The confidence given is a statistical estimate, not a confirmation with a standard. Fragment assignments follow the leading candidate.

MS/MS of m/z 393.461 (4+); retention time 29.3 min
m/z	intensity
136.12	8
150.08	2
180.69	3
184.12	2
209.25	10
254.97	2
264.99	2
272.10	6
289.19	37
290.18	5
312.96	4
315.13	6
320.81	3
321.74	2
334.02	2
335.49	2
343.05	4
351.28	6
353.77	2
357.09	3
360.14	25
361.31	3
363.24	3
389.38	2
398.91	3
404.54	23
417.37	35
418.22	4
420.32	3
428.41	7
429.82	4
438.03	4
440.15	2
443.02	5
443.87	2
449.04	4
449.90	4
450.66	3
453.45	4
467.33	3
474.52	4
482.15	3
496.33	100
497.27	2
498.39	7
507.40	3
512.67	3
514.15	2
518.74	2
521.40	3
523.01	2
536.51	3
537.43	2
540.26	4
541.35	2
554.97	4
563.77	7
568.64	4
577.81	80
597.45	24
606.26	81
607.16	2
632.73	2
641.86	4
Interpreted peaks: {"y2": 289.19, "y3": 360.14, "y4": 417.37, "b5": 597.45, "b9 2+": 496.33, "b10 2+": 577.81, "b11 2+": 606.26, "b11 3+": 404.54, "b2-H2O or y4 2+": 209.25, "immonium Y": 136.12, "y3 M+1": 361.31, "y4 M+1": 418.22}
Suggested sequence: IIRVDHAGEYGANR (confidence 99%)
Modified residues: none; Molecular formula: C67H107N23O21; Explained intensity: 71%; Bonds covered: 5 of 13; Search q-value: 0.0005; From protein: NADPH-dependent 3-demethoxyubiquinone 3-hydroxylase, mitochondrial (Coq7, P97478); Position in protein: 52-65; Species: Mus musculus; Precursor neutral mass: 1569.815 Da; Residues whose order the peaks leave open: I1-D5, H6-E9, N13-R14

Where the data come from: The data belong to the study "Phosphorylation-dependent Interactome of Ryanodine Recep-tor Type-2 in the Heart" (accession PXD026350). The sample was taken from Mus musculus. The study maps proteins that bind the cardiac ryanodine receptor RyR2 in mouse ventricles and asks how phosphorylation at serine 2814 changes these interactions. Wild-type ventricular lysates were pulled down with anti-RyR2 antibody, IgG isotype control or beads only. Parallel anti-RyR2 pull-downs were done from wild-type, S2814A (non-phosphorylatable) and S2814D (phosphomimetic) knock-in mice. Conditions of this sample: material: heart ventricle lysate. The protease here was trypsin. Acquired on LTQ Orbitrap Discovery with CID. Fragment masses are of low resolution, good to about 0.5 m/z.